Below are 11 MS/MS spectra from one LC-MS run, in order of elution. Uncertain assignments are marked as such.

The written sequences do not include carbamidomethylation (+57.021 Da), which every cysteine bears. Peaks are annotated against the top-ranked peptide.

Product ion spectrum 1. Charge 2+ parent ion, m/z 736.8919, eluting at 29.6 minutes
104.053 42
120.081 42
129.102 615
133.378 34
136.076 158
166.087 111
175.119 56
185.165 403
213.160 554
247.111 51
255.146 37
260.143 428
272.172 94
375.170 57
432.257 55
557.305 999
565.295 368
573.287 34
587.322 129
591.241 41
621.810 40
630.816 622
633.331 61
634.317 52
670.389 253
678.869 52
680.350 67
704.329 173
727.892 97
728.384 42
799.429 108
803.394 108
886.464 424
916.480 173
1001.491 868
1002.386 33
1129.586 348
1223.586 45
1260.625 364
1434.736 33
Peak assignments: 175.119 y1, 272.172 y2, 557.305 y5, 670.389 y6, 799.429 y7, 886.464 y8, 1001.491 y9, 1129.586 y10, 565.295 y10²⁺, 1260.625 y11, 630.816 y11²⁺, 680.350 y12²⁺, 213.160 b2, 587.322 b5, 803.394 b7, 916.480 b8, 255.146 y2-NH3, 621.810 y11-H2O²⁺, 185.165 a2, 727.892 precursor-H2O²⁺, 728.384 precursor-NH3²⁺, 260.143 MK internal, 375.170 MKD internal, 104.053 immonium M
Leading candidate: LVMKDSEIPTSPR
Match probability: 99%
Also possible: -
Modified residues: none | Species: Synechocystis sp.

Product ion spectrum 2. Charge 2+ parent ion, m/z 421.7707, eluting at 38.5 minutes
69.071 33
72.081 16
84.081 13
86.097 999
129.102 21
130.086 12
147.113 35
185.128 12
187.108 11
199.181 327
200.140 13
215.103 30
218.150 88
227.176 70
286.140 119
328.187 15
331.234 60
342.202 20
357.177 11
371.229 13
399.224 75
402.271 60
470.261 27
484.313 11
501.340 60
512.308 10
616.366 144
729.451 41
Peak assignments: 147.113 y1, 218.150 y2, 331.234 y3, 402.271 y4, 501.340 y5, 616.366 y6, 729.451 y7, 227.176 b2, 342.202 b3, 512.308 b5, 129.102 y1-H2O, 130.086 y1-NH3, 200.140 y2-H2O, 484.313 y5-NH3, 199.181 a2, 185.128 AL internal, 187.108 DV-CO internal, 215.103 DV internal, 286.140 DVA internal, 328.187 LDV internal, 399.224 LDVA internal, 72.081 immonium V, 84.081 immonium K-NH3, 86.097 immonium L/I
Leading candidate: ILDVALAK
Match probability: 99%
Also possible: -
Modified residues: none | Species: Synechocystis sp.

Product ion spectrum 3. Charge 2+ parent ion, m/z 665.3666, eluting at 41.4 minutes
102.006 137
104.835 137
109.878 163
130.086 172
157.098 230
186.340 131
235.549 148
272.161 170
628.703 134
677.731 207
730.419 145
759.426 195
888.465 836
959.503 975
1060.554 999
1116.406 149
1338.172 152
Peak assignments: 759.426 y6, 888.465 y7, 959.503 y8, 1060.554 y9, 157.098 b2, 130.086 y1-NH3, 272.161 GLT internal
Leading candidate: VGLTAEEQELIK
Match probability: 90%
Also possible: -
Modified residues: none | Species: Synechocystis sp.

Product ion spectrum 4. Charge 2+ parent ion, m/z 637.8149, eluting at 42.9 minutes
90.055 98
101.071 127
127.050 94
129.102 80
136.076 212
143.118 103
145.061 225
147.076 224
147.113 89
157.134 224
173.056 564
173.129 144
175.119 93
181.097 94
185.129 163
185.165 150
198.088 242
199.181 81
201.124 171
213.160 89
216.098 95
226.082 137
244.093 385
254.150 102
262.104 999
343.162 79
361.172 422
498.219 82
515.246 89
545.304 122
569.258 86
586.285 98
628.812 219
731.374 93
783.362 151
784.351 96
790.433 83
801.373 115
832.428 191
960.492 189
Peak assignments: 175.119 y1, 545.304 y5, 731.374 y6, 832.428 y7, 960.492 y8, 101.071 a1, 628.812 precursor-H2O²⁺
Leading candidate: QWQTWVEAAR
Match probability: 90%
Also possible: -
Modified residues: none | Species: Synechocystis sp.

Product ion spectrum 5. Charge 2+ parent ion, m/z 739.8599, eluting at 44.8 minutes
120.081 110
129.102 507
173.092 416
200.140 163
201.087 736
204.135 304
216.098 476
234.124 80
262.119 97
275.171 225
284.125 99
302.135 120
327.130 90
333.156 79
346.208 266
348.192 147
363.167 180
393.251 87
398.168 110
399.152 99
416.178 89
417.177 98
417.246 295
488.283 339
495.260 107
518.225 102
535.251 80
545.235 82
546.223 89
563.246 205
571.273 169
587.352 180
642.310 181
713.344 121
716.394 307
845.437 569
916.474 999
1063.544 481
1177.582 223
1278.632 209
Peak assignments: 204.135 y2, 275.171 y3, 346.208 y4, 417.246 y5, 488.283 y6, 587.352 y7, 716.394 y8, 845.437 y9, 916.474 y10, 1063.544 y11, 1177.582 y12, 1278.632 y13, 201.087 b2, 302.135 b3, 416.178 b4, 563.246 b5, 284.125 b3-H2O, 398.168 b4-H2O, 399.152 b4-NH3, 545.235 b5-H2O, 546.223 b5-NH3, 173.092 a2, 535.251 a5, 200.140 AK internal, 216.098 TN internal, 234.124 NF-CO internal, 262.119 NF internal, 333.156 NFA internal, 363.167 TNF internal, 120.081 immonium F
Leading candidate: AETNFAEEVAAAAKG
Match probability: 99%
Also possible: -
Modified residues: none | Species: Synechocystis sp.

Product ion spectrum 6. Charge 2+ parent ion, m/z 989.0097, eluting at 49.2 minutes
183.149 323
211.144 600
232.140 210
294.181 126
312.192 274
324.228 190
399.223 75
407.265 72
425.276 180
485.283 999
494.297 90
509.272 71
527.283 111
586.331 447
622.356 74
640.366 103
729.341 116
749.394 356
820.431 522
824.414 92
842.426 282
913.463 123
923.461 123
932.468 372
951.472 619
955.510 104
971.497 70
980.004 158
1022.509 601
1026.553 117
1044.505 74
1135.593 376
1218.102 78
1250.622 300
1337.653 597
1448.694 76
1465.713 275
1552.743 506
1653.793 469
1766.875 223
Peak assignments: 232.140 y2, 485.283 y5, 586.331 y6, 749.394 y7, 820.431 y8, 951.472 y9, 1022.509 y10, 1135.593 y11, 1250.622 y12, 1337.653 y13, 1465.713 y14, 1552.743 y15, 1653.793 y16, 1766.875 y17, 932.468 y18²⁺, 211.144 b2, 324.228 b3, 425.276 b4, 640.366 b6, 842.426 b8, 955.510 b9, 1026.553 b10, 1448.694 y14-NH3, 923.461 y18-H2O²⁺, 407.265 b4-H2O, 494.297 b5-H2O, 622.356 b6-H2O, 824.414 b8-H2O, 183.149 a2, 980.004 precursor-H2O²⁺, 294.181 PLT-H2O internal, 312.192 PLT internal, 399.223 PLTS internal, 527.283 PLTSQ internal
Leading candidate: IPLTSQSDLAMAYTPGVGR
Match probability: 99%
Also possible: -
Modified residues: none | Species: Synechocystis sp.

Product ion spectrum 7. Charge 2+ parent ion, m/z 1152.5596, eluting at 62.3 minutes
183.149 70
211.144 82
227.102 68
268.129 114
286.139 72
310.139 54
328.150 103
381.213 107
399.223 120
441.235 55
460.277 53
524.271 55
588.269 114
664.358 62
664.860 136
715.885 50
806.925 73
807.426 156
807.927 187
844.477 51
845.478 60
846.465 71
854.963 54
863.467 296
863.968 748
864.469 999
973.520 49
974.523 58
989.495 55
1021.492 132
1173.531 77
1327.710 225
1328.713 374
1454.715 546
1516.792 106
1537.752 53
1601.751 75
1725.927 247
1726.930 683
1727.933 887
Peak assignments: 1173.531 y9, 1454.715 y12, 1601.751 y13, 1021.492 y17²⁺, 1537.752 y13-CH4SO, 989.495 y17-CH4SO²⁺
Leading candidate: YVPETLM[Oxidation]PALTELEEAYYR
Match probability: 60%
Also possible: -

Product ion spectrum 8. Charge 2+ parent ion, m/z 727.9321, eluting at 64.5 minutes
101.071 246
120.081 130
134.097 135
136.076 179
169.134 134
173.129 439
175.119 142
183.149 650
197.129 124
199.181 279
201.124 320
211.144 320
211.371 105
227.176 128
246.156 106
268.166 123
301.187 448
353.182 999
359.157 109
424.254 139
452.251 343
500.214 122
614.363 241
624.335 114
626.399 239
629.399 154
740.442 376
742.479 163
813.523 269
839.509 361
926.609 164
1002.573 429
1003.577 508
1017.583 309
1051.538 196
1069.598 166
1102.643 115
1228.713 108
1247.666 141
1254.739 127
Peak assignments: 629.399 y6, 742.479 y7, 813.523 y8, 926.609 y9, 1254.739 y12, 201.124 b2, 624.335 b6-H2O, 173.129 a2, 101.071 immonium Q
Leading candidate: TVAEQLALAIANLK
Match probability: 90%
Also possible: -
Modified residues: none | Species: Synechocystis sp.

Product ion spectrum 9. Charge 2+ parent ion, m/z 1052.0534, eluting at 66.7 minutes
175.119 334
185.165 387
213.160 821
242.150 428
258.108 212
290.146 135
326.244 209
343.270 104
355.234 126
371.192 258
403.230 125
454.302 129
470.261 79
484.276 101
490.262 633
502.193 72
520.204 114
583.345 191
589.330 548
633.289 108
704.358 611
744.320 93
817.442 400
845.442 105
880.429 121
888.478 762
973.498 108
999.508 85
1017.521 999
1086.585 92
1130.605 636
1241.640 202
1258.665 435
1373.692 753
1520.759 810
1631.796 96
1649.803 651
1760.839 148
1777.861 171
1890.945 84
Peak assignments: 175.119 y1, 290.146 y2, 403.230 y3, 490.262 y4, 589.330 y5, 704.358 y6, 817.442 y7, 888.478 y8, 1017.521 y9, 1130.605 y10, 1258.665 y11, 1373.692 y12, 1520.759 y13, 1649.803 y14, 1777.861 y15, 1890.945 y16, 213.160 b2, 326.244 b3, 454.302 b4, 583.345 b5, 845.442 b7, 973.498 b8, 1086.585 b9, 999.508 y9-H2O, 1241.640 y11-NH3, 1631.796 y14-H2O, 1760.839 y15-NH3, 880.429 y15-H2O²⁺, 185.165 a2, 242.150 LQ internal, 258.108 QE internal, 355.234 LLQ internal, 371.192 LQE internal, 484.276 LLQE internal, 520.204 QEFD internal
Leading candidate: VLLQEFDQLEALDVSLDR
Match probability: 99%
Also possible: -
Modified residues: none | Species: Synechocystis sp.

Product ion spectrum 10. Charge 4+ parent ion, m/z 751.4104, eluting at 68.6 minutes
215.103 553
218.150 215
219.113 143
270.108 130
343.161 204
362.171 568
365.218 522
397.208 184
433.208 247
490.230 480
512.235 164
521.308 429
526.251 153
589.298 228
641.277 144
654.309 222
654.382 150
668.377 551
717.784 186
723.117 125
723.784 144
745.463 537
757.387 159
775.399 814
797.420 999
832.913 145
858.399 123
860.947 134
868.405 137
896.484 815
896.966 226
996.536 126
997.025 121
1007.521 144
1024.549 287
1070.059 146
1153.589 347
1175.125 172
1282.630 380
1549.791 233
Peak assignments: 860.947 y16²⁺, 1070.059 y20²⁺, 1175.125 y22²⁺, 654.382 b7
Leading candidate: ALLADGLPIFSLAQSRPSLDDVYLAATGK
Match probability: 60%
Also possible: -

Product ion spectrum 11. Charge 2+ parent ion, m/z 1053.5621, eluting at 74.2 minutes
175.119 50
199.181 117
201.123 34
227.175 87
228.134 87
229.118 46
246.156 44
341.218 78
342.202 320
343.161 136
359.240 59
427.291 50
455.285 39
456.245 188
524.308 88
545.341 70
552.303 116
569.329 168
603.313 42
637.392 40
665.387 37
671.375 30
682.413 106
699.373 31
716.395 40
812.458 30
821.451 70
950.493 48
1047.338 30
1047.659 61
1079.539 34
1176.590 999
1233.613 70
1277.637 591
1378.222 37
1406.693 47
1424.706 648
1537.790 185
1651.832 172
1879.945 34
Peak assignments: 175.119 y1, 246.156 y2, 359.240 y3, 545.341 y5, 821.451 y7, 950.493 y8, 1079.539 y9, 1176.590 y10, 1277.637 y11, 1424.706 y12, 1537.790 y13, 1651.832 y14, 1879.945 y16, 227.175 b2, 342.202 b3, 455.285 b4, 569.329 b5, 682.413 b6, 1406.693 y12-H2O, 552.303 b5-NH3, 665.387 b6-NH3, 812.458 b7-NH3, 199.181 a2, 427.291 a4, 201.123 ID-CO internal, 228.134 LN internal, 229.118 ID internal, 341.218 LNL internal, 343.161 DLN internal, 456.245 IDLN internal
Leading candidate: LIDLNLFTPEEFESVIAR
Match probability: 99%
Also possible: -
Modified residues: none | Species: Synechocystis sp.

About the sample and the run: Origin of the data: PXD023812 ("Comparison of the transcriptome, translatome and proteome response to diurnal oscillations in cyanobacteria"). Species: Synechocystis sp. PCC 6803 substr. GT-I. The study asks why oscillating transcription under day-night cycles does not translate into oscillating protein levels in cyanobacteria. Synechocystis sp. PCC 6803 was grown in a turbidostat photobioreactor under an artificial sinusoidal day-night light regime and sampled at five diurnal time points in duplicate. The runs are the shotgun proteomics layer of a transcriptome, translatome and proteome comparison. The sample: strain: PCC 6803 substrain GT-I; material: cells; medium: BG-11; setting: turbidostat photobioreactor, artificial day-night light regime, 7% CO2. Proteolysis was carried out with trypsin. Fragmentation by HCD; spectra measured on Q Exactive HF.